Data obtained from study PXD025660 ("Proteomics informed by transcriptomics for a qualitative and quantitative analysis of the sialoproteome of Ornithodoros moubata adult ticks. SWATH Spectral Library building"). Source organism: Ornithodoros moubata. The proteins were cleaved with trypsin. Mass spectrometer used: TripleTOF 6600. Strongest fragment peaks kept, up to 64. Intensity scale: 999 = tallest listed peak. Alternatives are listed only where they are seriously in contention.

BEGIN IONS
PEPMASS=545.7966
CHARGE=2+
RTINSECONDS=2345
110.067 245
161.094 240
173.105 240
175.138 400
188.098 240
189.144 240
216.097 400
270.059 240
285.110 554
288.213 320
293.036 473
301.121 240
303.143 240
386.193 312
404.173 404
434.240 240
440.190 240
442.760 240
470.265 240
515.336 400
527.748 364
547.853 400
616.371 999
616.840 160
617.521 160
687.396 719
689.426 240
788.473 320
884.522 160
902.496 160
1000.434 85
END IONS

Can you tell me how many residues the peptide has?
Peptide length = 10 residues.

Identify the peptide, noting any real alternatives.
TSNTATVQLR
Match probability: 99%

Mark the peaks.
161.094 → a2
188.098 → internal NT-28
216.097 → internal NT
285.110 → b3-18
288.213 → y2
404.173 → b4
442.760 → y8-18^2
515.336 → y4
616.371 → y5
687.396 → y6
788.473 → y7
884.522 → y8-18
902.496 → y8

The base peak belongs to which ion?
Peak at m/z 616.371, assigned y5: the last 5 residues (TVQLR), charge 1+.

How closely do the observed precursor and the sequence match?
By calculation the m/z is 545.7962, which means an error of +0.7 ppm.

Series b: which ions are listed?
b4.